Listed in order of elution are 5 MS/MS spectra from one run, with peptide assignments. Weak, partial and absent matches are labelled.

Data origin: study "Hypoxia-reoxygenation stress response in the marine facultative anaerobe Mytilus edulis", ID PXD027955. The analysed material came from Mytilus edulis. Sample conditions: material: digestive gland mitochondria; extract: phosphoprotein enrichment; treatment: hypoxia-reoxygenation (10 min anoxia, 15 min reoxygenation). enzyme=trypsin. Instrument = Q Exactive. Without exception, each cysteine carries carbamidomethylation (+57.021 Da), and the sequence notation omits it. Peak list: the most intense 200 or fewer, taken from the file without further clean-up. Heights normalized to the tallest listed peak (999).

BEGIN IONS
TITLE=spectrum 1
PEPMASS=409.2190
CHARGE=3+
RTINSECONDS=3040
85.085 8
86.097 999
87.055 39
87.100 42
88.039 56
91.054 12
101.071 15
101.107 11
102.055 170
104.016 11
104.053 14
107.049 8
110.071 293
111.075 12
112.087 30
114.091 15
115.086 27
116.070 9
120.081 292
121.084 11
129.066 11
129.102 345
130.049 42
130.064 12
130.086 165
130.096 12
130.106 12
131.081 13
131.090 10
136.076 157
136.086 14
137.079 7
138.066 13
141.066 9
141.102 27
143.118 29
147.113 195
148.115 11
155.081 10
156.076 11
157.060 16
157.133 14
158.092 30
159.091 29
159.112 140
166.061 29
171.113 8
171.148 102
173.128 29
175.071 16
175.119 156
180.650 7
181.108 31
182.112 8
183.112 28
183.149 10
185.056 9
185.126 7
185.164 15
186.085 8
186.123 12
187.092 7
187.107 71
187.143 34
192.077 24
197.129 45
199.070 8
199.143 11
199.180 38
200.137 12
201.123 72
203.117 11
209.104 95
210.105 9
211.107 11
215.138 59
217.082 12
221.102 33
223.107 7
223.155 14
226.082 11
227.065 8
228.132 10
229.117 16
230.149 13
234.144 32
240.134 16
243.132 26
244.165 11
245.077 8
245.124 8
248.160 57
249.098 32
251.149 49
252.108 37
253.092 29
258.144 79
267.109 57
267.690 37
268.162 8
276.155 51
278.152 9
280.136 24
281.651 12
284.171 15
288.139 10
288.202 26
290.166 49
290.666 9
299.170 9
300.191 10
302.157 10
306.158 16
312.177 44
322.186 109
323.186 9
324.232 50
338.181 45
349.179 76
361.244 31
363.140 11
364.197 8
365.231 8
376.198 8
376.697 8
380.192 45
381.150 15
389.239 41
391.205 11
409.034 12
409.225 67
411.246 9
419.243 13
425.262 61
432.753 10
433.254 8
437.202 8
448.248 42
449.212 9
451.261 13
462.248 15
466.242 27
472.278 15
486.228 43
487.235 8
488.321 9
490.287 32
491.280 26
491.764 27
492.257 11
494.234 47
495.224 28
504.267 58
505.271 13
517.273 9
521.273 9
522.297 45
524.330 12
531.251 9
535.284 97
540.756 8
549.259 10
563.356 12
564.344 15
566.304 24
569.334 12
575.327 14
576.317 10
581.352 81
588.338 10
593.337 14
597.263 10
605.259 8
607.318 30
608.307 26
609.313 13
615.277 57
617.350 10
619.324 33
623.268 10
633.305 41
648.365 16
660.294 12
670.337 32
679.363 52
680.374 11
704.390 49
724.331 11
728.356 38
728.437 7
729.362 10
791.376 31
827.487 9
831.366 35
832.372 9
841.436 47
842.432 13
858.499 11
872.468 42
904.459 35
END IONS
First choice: LEHNIEELTK, 99%
Precursor error: +0.1 ppm | Cleavages seen: 8 of 9 | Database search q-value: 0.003 | Precursor neutral mass: 1224.635 Da
Annotated peaks: 86.097 Imm-L/I; 87.055 Imm-N; 87.100 Imm-L/I isotope; 101.107 Imm-K; 102.055 Imm-E; 110.071 Imm-H; 111.075 Imm-H isotope; 116.070 y2-NH3++; 129.102 y1-H2O; 130.086 y1-NH3; 147.113 y1; 148.115 y1 isotope; 215.138 a2; 230.149 y2-H2O; 243.132 b2; 248.160 y2; 361.244 y3; 363.140 internal-EHN-H2O; 380.192 b3; 381.150 internal-EHN; 466.242 a4; 472.278 y4-H2O; 490.287 y4; 492.257 y8++; 494.234 b4; 607.318 b5; 619.324 y5

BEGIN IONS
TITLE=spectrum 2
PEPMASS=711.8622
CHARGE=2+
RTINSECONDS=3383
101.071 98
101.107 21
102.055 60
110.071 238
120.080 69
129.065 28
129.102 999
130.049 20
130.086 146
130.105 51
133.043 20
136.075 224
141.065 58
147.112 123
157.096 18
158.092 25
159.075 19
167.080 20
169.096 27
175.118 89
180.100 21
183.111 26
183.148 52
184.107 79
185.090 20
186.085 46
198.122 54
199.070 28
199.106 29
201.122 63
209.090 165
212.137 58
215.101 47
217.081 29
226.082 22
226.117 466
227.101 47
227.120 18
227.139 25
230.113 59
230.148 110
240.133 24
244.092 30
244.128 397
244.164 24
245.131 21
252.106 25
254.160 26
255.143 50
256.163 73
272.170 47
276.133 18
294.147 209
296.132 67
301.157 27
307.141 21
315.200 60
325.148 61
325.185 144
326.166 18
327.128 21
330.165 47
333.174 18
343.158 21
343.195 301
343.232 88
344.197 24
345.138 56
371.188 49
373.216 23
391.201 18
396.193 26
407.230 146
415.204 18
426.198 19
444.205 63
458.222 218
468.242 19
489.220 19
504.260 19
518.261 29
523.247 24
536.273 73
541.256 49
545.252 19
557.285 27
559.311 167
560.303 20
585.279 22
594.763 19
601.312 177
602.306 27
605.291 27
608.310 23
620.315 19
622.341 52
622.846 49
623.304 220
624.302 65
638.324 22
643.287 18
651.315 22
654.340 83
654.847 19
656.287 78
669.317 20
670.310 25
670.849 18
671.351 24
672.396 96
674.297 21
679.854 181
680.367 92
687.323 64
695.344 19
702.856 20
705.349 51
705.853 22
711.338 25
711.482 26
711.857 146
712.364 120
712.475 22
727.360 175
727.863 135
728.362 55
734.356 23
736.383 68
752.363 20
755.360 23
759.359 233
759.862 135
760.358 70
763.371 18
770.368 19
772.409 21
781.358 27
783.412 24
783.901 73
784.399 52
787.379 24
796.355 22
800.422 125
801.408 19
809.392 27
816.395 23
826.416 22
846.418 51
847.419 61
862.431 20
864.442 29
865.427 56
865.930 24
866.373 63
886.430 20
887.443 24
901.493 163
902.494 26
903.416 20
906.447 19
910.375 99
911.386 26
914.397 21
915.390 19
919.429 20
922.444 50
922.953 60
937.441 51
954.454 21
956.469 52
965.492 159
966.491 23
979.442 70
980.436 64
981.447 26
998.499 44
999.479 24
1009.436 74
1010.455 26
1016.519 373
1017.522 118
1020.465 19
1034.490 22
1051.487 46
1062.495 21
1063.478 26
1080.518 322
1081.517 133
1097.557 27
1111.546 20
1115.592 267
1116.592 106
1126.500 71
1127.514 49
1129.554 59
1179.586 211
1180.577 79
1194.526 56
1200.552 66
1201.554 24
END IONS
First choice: unknown
Precursor neutral mass: 1421.710 Da

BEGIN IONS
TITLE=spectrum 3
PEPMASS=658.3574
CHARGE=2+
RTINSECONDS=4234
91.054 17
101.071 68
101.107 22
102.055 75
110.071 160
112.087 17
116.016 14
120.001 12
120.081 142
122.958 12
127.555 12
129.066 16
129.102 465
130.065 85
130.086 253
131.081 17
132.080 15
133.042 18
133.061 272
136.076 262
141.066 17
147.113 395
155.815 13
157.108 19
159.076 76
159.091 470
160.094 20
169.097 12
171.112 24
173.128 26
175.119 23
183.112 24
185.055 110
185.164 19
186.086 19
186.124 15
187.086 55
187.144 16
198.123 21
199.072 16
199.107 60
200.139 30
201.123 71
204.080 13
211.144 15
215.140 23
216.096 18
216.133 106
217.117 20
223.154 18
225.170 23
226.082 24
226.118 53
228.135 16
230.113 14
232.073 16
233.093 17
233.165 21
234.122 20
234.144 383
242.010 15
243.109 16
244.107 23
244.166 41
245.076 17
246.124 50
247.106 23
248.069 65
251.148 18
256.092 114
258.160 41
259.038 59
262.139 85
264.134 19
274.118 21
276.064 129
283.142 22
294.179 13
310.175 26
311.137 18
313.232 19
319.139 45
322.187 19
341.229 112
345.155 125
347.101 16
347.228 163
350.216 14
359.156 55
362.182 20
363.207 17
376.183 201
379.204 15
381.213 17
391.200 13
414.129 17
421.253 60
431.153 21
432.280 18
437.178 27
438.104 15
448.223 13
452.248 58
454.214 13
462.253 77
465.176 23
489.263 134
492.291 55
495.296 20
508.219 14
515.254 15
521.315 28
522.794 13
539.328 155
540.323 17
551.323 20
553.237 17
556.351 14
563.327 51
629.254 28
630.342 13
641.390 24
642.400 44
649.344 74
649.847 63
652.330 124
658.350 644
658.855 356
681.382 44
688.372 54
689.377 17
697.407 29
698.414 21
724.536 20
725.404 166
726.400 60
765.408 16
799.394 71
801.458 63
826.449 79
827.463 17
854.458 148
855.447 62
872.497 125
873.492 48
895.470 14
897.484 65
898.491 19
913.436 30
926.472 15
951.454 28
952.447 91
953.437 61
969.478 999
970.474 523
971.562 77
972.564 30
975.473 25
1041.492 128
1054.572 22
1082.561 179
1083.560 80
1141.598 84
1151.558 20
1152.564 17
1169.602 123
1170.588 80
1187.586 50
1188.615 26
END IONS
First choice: TGWVALHVAAYK, 90%
Precursor error: -6.2 ppm | Cleavages seen: 10 of 11 | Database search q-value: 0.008 | Precursor neutral mass: 1314.700 Da
Annotated peaks: 101.107 Imm-K; 110.071 Imm-H; 129.102 y1-H2O; 130.086 y1-NH3; 131.081 a2; 136.076 Imm-Y; 141.066 b2-H2O; 147.113 y1; 159.076 b2; 159.091 Imm-W; 160.094 Imm-W isotope; 310.175 y2; 322.187 internal-ALH; 345.155 b3; 350.216 internal-LHV; 381.213 y3; 421.253 internal-VALH; 452.248 y4; 515.254 b5; 551.323 y5; 688.372 y6; 689.377 y6 isotope; 765.408 b7; 801.458 y7; 872.497 y8; 971.562 y9; 972.564 y9 isotope; 1169.602 b11
Likely interfering peptide: RLAPTWEDLSK (2+), giving 234.144 y2; 341.229 b3; 347.228 y3; 462.253 y4; 539.328 b5; 725.404 b6; 969.478 b8; 975.473 y8; 1082.561 b9

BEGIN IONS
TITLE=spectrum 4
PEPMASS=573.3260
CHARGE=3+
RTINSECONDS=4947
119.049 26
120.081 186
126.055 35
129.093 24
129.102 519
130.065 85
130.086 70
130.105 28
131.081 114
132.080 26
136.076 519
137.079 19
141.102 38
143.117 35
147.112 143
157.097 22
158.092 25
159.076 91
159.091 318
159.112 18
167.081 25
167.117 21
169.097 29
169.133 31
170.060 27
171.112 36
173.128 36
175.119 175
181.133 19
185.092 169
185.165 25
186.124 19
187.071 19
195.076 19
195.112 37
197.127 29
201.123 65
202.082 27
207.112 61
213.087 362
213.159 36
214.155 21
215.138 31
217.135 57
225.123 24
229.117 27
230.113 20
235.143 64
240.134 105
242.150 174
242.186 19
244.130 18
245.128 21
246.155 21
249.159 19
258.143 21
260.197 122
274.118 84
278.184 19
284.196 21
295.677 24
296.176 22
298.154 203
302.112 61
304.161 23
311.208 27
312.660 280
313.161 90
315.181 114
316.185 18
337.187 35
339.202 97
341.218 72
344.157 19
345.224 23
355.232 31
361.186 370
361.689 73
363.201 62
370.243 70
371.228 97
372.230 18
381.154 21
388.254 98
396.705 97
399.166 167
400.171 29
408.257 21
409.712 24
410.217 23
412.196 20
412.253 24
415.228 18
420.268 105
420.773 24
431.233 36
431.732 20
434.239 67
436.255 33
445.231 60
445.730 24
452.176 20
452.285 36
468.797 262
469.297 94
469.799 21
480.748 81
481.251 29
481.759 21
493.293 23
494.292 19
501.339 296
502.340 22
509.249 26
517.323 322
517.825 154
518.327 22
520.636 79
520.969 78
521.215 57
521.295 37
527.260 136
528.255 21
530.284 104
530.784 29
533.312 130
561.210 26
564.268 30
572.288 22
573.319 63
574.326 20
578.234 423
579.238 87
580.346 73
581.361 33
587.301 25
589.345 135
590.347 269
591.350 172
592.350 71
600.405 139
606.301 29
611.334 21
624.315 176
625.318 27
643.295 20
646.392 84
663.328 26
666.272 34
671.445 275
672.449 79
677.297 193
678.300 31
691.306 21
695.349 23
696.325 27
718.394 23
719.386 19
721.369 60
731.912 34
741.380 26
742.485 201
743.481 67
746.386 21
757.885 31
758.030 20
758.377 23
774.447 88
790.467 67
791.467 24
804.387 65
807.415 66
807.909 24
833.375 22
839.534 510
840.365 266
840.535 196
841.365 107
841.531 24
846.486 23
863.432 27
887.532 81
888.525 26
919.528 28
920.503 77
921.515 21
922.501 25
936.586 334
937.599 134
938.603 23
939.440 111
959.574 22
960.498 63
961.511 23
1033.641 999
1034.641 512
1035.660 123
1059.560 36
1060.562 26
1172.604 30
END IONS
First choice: no peptide assigned
Precursor neutral mass: 1716.956 Da

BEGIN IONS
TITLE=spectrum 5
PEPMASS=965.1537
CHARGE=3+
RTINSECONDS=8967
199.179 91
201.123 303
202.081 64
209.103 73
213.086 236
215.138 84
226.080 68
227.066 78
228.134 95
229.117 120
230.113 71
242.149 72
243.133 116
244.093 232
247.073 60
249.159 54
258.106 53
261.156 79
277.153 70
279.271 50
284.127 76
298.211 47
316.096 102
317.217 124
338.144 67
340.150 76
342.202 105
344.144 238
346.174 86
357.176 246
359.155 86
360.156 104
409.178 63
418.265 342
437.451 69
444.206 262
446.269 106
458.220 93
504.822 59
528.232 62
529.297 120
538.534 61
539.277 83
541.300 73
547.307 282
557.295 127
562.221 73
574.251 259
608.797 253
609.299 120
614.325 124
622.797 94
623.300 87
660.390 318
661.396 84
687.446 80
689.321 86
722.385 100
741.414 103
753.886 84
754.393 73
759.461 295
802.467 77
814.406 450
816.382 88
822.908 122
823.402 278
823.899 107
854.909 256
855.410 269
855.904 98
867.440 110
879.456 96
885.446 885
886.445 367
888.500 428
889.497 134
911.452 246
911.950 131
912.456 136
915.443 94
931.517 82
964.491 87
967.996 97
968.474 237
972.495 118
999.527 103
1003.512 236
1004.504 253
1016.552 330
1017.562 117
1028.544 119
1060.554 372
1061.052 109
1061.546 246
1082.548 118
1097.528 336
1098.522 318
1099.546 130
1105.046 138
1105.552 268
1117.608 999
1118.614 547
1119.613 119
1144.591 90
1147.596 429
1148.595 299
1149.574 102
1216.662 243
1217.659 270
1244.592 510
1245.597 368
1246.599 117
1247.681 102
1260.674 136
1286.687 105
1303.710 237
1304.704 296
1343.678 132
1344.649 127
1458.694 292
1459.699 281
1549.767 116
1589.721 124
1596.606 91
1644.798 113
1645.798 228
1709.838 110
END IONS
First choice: unknown
Precursor neutral mass: 2892.439 Da
Seems to contain ions of: YLSIHAEAPDFVDMSVTQEVLETGIK (3+), giving 277.153 b2; 317.217 y3; 418.265 y4; 547.307 y5; 614.325 b5; 660.390 y6; 759.461 y7; 814.406 b7; 885.446 b8; 888.500 y8; 1097.528 b10; 1117.608 y10; 1244.592 b11; 1303.710 y12; 1458.694 b13; 1589.721 b14